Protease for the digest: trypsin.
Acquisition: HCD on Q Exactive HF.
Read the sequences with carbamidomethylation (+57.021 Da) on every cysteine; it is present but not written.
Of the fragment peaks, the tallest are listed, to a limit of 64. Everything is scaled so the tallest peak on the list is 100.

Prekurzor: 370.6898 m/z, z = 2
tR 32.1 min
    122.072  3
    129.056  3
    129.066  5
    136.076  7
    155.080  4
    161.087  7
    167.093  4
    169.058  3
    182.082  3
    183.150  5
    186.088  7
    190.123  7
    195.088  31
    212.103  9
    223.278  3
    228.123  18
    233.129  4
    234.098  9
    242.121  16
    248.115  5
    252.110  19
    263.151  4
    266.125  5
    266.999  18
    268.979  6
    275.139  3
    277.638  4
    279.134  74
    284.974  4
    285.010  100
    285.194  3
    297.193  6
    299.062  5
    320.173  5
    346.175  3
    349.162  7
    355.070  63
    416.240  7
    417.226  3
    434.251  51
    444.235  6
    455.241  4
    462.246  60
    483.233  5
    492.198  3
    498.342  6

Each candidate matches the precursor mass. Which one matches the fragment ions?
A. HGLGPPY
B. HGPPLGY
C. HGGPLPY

Chosen: C (HGGPLPY).

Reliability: probable
Fragment annotation:
136.076 → imm Y
167.093 → a2
182.082 → y1
195.088 → b2
212.103 → internal GGP
234.098 → b3-H2O
252.110 → b3
279.134 → y2
349.162 → b4
434.251 → a5
444.235 → b5-H2O
462.246 → b5